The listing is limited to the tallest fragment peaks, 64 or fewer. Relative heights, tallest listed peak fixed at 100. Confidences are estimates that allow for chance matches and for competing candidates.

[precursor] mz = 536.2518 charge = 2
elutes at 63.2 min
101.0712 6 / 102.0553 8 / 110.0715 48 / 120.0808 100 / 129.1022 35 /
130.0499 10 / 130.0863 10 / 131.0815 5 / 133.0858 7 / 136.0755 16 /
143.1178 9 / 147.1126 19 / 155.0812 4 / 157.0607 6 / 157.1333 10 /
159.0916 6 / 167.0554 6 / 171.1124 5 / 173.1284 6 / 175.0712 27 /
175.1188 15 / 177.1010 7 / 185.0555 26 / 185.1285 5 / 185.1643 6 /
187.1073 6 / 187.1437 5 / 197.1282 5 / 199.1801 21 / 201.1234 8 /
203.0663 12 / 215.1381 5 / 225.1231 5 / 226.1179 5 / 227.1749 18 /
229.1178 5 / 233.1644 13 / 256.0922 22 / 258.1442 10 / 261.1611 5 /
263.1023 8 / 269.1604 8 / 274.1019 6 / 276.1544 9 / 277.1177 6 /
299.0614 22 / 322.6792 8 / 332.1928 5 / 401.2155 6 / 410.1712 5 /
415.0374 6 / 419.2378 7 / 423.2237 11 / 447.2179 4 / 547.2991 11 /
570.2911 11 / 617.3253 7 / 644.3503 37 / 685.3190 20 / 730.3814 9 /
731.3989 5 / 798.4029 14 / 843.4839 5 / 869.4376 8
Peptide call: DSAIDFFEK, 0.99
Modifications: none
Error: -2.8 ppm
Neutral mass: 1070.489 Da
Marked peaks: imm F (120.0808) | y1-H2O+ (129.1022) | a2+ (175.0712) | b2-H2O+ (185.0555) | b3-H2O+ (256.0922) | y5+ (685.3190) | y1+ (147.1126) | y6+ (798.4029) | b2+ (203.0663) | y3+ (423.2237) | y4+ (570.2911) | y2-H2O+ (258.1442) | y1-NH3+ (130.0863) | y2+ (276.1544) | imm E (102.0553) | y7+ (869.4376) | b3+ (274.1019) | DFF internal (410.1712)

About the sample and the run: Taxonomy: Drosophila melanogaster. The proteins underwent trypsin digestion. Mass spectrometer Q Exactive, fragmentation HCD.